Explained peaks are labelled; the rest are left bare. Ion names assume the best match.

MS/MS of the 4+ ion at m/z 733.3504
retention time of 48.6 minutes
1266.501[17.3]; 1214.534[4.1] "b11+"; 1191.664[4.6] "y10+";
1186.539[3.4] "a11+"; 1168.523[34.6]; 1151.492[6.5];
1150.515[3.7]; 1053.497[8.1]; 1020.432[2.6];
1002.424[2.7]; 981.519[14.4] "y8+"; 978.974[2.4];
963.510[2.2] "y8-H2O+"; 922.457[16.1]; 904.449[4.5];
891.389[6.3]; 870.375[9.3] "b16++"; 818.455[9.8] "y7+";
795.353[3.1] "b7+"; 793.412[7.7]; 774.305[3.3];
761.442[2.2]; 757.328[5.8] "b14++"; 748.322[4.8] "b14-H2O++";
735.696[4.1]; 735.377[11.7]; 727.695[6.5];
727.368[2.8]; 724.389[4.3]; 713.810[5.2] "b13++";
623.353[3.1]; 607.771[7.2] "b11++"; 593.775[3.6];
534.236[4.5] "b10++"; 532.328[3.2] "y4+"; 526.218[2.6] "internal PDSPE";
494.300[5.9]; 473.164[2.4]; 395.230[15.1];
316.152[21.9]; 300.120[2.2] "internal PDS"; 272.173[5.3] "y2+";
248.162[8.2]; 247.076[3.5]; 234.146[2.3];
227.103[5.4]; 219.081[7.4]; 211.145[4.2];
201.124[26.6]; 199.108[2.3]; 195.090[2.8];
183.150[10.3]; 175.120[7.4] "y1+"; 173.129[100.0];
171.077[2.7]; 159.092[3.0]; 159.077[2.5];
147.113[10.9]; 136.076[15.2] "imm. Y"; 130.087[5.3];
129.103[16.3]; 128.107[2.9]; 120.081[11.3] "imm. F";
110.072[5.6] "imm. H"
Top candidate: ARNDNSHGTNFPDSPEPIYGTQFLPR
Certainty: fairly confident, 90%
Mods: none; Precursor error: -0.6 ppm; Explained intensity: 24%; Backbone bonds with an ion: 11 of 25; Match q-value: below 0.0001; Observed mass: 2929.372 Da

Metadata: Enzyme used for proteolysis: trypsin. Fragmentation = HCD.